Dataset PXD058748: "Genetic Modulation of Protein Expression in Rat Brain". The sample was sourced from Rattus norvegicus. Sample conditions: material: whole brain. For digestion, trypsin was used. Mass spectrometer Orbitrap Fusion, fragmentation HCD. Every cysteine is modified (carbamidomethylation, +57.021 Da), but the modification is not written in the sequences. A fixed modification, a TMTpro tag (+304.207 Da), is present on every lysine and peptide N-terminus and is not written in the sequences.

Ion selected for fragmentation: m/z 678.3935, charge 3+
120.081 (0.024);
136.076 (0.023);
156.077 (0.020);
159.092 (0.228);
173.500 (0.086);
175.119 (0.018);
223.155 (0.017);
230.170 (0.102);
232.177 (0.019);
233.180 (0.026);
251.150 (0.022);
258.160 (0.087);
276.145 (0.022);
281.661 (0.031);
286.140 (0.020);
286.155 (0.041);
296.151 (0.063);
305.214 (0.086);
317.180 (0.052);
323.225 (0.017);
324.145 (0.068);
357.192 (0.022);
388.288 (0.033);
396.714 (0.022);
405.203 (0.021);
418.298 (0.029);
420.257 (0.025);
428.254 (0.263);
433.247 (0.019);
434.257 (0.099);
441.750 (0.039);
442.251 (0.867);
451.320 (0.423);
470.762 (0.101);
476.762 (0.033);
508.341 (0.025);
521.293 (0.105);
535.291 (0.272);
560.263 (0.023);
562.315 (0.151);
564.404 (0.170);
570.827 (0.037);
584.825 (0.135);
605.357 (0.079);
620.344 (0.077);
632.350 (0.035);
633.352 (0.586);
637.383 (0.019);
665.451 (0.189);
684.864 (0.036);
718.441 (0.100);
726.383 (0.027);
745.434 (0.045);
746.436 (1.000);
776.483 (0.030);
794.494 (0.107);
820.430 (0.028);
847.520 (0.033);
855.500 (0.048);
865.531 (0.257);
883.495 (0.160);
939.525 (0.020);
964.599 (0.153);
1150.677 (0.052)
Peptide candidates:
1) EQALHWVAETLK - high
PTMs: only the fixed ones
Precursor mass error: -0.8 ppm
Cleavages seen: 11 of 11
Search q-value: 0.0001
Source protein: Glutathione hydrolase 7 (Ggt7, Q99MZ4)
Location: 402-413
Neutral mass: 2032.159 Da
Annotation: {"y1": 451.320, "y2": 564.404, "y3": 665.451, "y4": 794.494, "y5": 865.531, "y6": 964.599, "y7": 1150.677, "b1": 434.257, "b2": 562.315, "b3": 633.352, "b4": 746.436, "b5": 883.495, "b5++": 442.251, "b6++": 535.291, "b7++": 584.825, "b8++": 620.344, "b9++": 684.864, "y4-H2O": 776.483, "y5-H2O": 847.520, "b5-H2O++": 433.247, "b10-H2O++": 726.383, "a3": 605.357, "a4": 718.441, "a5": 855.500, "internal-LH-CO": 223.155, "internal-LH": 251.150, "internal-WV-CO": 258.160, "internal-WV": 286.155, "internal-HW-CO": 296.151, "internal-HW": 324.145, "internal-WVA": 357.192, "W immonium": 159.092, "whole tag": 305.214}